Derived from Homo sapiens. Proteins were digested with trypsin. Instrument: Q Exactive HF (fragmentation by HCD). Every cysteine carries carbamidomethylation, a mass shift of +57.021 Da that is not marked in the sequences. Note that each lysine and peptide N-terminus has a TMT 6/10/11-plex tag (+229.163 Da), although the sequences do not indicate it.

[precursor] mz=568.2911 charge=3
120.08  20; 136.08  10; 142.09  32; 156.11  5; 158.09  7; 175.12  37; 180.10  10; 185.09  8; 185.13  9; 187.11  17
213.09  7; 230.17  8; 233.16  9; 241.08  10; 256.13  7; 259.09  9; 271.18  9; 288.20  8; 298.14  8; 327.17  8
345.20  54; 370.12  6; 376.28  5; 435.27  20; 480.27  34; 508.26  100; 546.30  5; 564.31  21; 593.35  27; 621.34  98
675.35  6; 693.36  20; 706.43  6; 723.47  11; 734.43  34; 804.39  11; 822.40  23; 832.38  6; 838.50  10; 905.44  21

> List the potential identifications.
DYLLM[Oxidation]EEEFIR
Confidence: 0.99

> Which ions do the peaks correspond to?
120.08 imm. F, 136.08 imm. Y, 158.09 y1-NH3, 175.12 y1, 230.17 whole tag, 241.08 int. EE-H2O, 259.09 int. EE, 271.18 y2-NH3, 288.20 y2, 345.20 b1, 435.27 y3, 480.27 a2, 508.26 b2, 546.30 y4-H2O, 564.31 y4, 593.35 a3, 621.34 b3, 675.35 y5-H2O, 693.36 y5, 706.43 a4, 734.43 b4, 804.39 y6-H2O, 822.40 y6, 905.44 y7-CH4SO

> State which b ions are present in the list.
b1, b2, b3 and b4.

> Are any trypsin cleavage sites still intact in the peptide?
No missed cleavages.